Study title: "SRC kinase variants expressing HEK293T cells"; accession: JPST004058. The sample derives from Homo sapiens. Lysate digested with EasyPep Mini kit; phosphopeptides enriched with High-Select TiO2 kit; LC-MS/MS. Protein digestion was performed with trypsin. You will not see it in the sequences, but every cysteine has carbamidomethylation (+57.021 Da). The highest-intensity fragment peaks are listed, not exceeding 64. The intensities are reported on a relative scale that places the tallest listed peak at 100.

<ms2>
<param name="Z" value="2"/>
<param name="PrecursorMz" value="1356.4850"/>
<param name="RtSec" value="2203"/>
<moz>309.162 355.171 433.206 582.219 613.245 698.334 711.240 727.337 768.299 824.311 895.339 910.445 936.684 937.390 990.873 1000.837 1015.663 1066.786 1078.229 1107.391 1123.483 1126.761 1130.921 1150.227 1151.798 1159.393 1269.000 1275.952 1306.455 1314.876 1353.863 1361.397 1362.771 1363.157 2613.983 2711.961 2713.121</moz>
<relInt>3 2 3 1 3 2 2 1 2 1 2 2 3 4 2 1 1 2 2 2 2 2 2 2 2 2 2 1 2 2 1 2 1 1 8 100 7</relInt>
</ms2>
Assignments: y3+ 433.206, b6-H3PO4+ 613.245, b7+ 824.311, b9-H3PO4+ 910.445, b8+ 937.390, p+ 2711.961
Best candidate: GDS[+79.9663]IEEILADS[+79.9663]EDEEDNEEEER
Match probability: 60%